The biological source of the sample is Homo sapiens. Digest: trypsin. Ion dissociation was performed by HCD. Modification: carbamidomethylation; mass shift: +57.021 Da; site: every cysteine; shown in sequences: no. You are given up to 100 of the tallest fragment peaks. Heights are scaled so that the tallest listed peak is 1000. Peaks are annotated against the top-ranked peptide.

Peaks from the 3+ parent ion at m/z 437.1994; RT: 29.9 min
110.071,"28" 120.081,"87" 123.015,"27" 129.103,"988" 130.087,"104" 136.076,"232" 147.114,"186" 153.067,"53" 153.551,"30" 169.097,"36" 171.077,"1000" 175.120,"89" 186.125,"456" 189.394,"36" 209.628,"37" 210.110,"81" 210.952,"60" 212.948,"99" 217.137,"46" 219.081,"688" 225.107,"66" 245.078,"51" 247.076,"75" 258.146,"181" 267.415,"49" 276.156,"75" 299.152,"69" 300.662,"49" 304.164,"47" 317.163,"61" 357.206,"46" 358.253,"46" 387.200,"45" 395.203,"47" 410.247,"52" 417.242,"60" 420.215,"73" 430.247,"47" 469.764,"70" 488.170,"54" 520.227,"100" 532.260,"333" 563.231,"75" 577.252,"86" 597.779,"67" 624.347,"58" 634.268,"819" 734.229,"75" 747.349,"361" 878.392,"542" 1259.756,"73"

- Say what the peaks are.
  y1+ (147.114); y2+ (276.156); y4+ (520.227); y5+ (577.252); y6+ (634.268); y7+ (747.349); y8+ (878.392); y10++ (532.260); y11++ (597.779); b2+ (247.076); b5+ (563.231); y1-H2O+ (129.103); y1-NH3+ (130.087); y2-H2O+ (258.146); a2+ (219.081); int GK (186.125); int DE (245.078); int MGK (317.163); int GKML (430.247)

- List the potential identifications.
  DMGKMLGGDEEK
Assignment confidence: 99%